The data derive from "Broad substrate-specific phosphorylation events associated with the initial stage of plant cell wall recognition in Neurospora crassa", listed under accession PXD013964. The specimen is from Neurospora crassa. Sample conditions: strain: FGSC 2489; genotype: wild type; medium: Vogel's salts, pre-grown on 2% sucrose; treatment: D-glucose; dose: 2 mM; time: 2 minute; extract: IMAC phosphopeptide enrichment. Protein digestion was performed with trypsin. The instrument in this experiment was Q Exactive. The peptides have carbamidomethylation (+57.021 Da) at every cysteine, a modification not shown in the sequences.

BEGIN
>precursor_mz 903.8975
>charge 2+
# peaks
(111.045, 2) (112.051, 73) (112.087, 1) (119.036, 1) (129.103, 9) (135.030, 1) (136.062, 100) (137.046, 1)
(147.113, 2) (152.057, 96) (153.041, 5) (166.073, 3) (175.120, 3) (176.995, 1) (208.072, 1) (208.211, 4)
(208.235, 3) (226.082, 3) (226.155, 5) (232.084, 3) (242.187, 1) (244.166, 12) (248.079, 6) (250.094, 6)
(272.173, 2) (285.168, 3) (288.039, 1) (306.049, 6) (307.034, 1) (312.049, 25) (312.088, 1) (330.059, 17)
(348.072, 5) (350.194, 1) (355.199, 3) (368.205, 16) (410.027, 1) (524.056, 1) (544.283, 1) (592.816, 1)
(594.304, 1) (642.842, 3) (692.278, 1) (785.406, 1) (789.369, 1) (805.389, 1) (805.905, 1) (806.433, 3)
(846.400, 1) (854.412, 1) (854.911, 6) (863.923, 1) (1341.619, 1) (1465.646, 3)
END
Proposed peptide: RQT[Phospho]PEPENATTEEPK
Est. probability: 0.90
Competing matches: nothing close
Mods: phosphorylation on T3
Formula: C71H116N21O32P
Theoretical neutral mass: 1805.7833 Da
Precursor mass error: -1.6 ppm
Backbone bonds with an ion: 5 of 14
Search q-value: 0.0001
Protein: Protein-tyrosine phosphatase 2 (NCU02257, Q7S5A7)
Position in protein: 339-353
Organism: Neurospora crassa
Precursor neutral mass: 1805.780 Da
Ion assignments:
imm R-NH3 112.087
y1-H2O 129.103
y1 147.113
y2-H2O 226.155
y2 244.166
b2 285.168
y3-H2O 355.199
b3-H3PO4 368.205
b5-H3PO4 594.304
b5 692.278
precursor-H3PO4^2+ 854.911
y12 1341.619
b13-H3PO4 1465.646